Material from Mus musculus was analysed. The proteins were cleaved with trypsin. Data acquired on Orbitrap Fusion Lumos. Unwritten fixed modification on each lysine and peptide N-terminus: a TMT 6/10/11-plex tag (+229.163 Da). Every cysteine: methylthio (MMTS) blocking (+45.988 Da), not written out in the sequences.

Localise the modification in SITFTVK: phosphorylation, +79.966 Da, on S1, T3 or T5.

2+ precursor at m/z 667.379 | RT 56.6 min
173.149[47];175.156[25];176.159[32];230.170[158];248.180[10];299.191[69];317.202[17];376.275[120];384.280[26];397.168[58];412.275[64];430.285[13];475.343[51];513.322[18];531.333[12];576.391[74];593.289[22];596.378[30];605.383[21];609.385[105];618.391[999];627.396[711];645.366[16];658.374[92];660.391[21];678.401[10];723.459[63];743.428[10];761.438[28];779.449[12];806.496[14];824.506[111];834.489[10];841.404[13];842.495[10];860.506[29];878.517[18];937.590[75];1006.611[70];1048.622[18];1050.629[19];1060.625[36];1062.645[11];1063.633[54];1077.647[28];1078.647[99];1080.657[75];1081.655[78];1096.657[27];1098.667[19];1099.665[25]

Ion evidence (b1 at 397.168, y5 at 824.506 and y6 at 937.590) fits S1, not T3. S1 accounts for y3 at 576.391, y5 at 824.506 and y6 at 937.590, which T5 cannot do. The answer is S1, corresponding to S[+79.9663]ITFTVK.

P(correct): 99%
Peaks accounted for:
- y1, 376.275
- y2, 475.343
- y3, 576.391
- y4, 723.459
- y5, 824.506
- y6, 937.590
- b1, 397.168
- y5-H2O, 806.496
- b2-H3PO4, 412.275
- b3-H3PO4, 513.322
- b3-H2O, 593.289
- b4-H3PO4, 660.391
- b5-H3PO4, 761.438
- b5-H2O, 841.404
- b6-H3PO4, 860.506
- parent-H3PO4^2, 618.391
- parent-H2O^2, 658.374
- whole tag, 230.170